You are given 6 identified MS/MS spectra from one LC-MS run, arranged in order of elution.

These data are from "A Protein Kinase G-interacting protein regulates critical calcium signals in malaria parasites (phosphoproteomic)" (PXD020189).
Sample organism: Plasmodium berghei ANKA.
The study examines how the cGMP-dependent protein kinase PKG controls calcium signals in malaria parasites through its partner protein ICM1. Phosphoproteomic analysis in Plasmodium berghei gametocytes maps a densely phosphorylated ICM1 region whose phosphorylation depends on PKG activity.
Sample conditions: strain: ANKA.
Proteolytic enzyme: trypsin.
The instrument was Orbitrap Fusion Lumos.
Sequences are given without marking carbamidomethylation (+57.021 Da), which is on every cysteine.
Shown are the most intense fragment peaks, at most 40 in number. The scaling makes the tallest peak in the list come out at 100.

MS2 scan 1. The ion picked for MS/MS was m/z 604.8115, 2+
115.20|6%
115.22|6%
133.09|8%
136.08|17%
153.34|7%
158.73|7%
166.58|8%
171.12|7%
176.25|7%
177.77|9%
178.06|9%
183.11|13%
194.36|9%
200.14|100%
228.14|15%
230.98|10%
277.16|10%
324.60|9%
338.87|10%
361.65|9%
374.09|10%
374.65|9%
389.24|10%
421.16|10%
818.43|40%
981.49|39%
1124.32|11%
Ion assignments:
m/z 389.24: y3
m/z 818.43: y7
m/z 981.49: y8
m/z 228.14: b2
m/z 200.14: a2
m/z 136.08: Imm-Y
Match: NLYSDNILEK - highly likely
Species: Plasmodium berghei
Measured neutral mass: 1207.608 Da

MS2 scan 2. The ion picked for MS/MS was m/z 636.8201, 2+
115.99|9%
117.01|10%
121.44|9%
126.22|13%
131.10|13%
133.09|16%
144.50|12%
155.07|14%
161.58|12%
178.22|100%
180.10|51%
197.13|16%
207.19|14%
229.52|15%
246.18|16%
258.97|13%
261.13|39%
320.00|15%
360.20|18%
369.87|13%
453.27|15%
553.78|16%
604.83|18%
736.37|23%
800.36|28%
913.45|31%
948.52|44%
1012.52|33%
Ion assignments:
m/z 800.36: y6
m/z 913.45: y7
m/z 1012.52: y8
m/z 261.13: b2
m/z 360.20: b3
m/z 736.37: y6-CH4SO
m/z 948.52: y8-CH4SO
m/z 197.13: b2-CH4SO
m/z 604.83: p-CH4SO++
Match: LM(+15.99)VLSM(+15.99)DLYR - highly likely
Species: Plasmodium berghei
Measured neutral mass: 1271.626 Da

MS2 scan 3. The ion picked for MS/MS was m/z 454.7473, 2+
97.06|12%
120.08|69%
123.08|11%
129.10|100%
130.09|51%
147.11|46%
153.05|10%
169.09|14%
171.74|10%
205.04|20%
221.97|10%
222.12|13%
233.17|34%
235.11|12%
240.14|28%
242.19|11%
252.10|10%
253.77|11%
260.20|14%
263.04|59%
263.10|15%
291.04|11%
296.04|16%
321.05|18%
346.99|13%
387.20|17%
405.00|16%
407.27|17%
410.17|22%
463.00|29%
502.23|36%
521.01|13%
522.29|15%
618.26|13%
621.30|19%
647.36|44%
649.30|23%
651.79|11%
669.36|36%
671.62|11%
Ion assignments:
m/z 147.11: y1
m/z 260.20: y2
m/z 407.27: y3
m/z 522.29: y4
m/z 669.36: y5
m/z 240.14: b2
m/z 387.20: b3
m/z 502.23: b4
m/z 649.30: b5
m/z 129.10: y1-H2O
m/z 130.09: y1-NH3
m/z 242.19: y2-H2O
m/z 222.12: b2-H2O
m/z 621.30: a5
m/z 410.17: internal FDF
m/z 120.08: Imm-F
Match: (-17.03)-QKFDFIK - almost certain
Species: Plasmodium berghei
Measured neutral mass: 907.480 Da

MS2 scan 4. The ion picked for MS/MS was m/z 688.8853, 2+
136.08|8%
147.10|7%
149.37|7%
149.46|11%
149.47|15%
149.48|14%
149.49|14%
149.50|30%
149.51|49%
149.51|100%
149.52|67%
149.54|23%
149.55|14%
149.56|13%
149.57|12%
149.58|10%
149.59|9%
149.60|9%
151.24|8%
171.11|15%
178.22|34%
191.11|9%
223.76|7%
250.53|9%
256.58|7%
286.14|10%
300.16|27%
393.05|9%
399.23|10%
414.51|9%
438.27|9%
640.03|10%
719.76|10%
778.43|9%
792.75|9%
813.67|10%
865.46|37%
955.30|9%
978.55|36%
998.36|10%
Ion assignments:
m/z 778.43: y8
m/z 865.46: y9
m/z 978.55: y10
m/z 171.11: b2
m/z 300.16: b3
m/z 399.23: b4
Match: IGEVLSSLSVTSGK - highly likely
Species: Plasmodium berghei
Measured neutral mass: 1375.756 Da

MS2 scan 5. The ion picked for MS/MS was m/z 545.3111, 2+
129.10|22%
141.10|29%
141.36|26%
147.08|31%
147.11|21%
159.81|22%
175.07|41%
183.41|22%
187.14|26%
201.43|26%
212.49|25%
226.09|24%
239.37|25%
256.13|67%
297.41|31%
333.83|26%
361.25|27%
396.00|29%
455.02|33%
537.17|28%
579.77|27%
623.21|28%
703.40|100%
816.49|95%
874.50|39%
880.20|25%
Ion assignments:
m/z 147.11: y1
m/z 361.25: y3
m/z 703.40: y6
m/z 816.49: y7
m/z 175.07: b2
m/z 129.10: y1-H2O
m/z 256.13: b3-H2O
m/z 147.08: a2
Match: SSVLNLDLTK - almost certain
Species: Plasmodium berghei
Measured neutral mass: 1088.608 Da

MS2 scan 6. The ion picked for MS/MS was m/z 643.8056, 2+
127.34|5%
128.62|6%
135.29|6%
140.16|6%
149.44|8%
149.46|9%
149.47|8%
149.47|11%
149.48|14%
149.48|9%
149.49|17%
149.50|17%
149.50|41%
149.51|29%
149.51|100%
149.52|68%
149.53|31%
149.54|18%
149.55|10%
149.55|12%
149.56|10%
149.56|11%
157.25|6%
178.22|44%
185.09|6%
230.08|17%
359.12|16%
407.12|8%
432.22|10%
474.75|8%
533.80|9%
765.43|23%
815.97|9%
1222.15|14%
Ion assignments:
m/z 765.43: y6
m/z 230.08: b2
m/z 359.12: b3
Match: NDEYPIFFNK - highly likely
Species: Plasmodium berghei
Measured neutral mass: 1285.597 Da